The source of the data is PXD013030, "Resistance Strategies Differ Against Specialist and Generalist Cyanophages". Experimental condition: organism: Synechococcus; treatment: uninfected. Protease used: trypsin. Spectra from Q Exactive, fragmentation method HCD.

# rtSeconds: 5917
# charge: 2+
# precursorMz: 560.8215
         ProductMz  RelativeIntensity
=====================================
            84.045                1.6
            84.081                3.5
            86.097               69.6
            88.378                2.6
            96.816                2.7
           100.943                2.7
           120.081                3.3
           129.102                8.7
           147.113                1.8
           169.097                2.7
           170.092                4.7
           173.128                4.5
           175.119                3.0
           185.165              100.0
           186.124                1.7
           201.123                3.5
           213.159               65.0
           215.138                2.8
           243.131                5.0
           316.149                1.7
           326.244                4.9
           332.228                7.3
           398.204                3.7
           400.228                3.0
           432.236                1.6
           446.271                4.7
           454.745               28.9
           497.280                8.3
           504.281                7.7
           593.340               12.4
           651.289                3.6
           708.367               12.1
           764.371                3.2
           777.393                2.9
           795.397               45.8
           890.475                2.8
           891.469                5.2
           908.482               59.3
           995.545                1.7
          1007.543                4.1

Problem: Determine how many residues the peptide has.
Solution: Number of residues: 9.

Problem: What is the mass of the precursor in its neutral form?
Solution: Take the m/z, subtract 1.00728, multiply what remains by 2, and you get 1119.628 Da.

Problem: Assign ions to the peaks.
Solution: Imm-K-NH3 at 84.081, Imm-L/I at 86.097, Imm-F at 120.081, y1-H2O at 129.102, y1 at 147.113, internal LS-CO at 173.128, a2 at 185.165, internal LS at 201.123, b2 at 213.159, internal LSD at 316.149, b3 at 326.244, y2 at 332.228, y6++ at 398.204, y3 at 446.271, y7++ at 454.745, y8++ at 504.281, y4 at 593.340, y5 at 708.367, y6-H2O at 777.393, y6 at 795.397, y7-H2O at 890.475, y7 at 908.482, y8 at 1007.543

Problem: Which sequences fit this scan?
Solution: {"LVLSDFNK(cam)K": "90%"}

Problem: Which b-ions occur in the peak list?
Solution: b2 and b3.

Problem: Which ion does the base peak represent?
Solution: At m/z 185.165: a2, corresponding to the first 2 residues (LV), charge 1+, minus CO.

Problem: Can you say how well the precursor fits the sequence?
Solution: theoretical_mz=560.8217; error=-0.3 ppm.

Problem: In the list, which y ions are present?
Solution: y1, y2, y3, y4, y5, y6, y7 and y8.